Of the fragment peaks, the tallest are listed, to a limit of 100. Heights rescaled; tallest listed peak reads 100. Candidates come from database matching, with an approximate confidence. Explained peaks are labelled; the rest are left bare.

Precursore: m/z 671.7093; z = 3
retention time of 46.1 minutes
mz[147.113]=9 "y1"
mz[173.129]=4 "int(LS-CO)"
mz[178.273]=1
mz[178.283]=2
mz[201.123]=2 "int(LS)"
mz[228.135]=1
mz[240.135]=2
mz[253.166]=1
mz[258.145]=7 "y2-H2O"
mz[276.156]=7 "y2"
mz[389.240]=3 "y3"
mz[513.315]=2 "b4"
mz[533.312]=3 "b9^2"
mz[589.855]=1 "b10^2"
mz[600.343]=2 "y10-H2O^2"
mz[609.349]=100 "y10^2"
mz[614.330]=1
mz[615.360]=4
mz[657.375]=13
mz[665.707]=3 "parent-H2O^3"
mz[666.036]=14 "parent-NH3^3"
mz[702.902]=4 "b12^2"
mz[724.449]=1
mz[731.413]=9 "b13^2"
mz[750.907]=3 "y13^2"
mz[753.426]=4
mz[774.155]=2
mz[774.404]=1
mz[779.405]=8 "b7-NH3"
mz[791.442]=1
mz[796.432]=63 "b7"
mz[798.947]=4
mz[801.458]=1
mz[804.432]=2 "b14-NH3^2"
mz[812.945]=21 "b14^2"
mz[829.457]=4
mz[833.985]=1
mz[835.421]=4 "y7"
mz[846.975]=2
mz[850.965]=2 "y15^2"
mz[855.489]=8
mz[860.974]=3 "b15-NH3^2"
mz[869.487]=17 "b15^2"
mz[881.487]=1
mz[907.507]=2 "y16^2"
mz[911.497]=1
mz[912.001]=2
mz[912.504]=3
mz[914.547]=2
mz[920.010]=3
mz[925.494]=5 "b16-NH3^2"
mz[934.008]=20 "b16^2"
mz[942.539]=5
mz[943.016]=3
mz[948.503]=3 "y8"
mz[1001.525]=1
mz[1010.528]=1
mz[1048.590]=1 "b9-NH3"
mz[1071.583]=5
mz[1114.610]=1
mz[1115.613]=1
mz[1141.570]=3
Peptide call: (carb)-RLSLPADIRLPEGYLEK
Est. probability: 0.70
Measured neutral mass: 2012.106 Da

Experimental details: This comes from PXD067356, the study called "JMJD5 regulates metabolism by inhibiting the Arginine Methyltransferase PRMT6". Species listed for the study: Homo sapiens and Mus musculus. Sample details: genotype: JMJD5 catalytically dead mutant. Digestion: trypsin. Fragmentation was carried out by HCD, with Orbitrap Fusion Lumos as the instrument.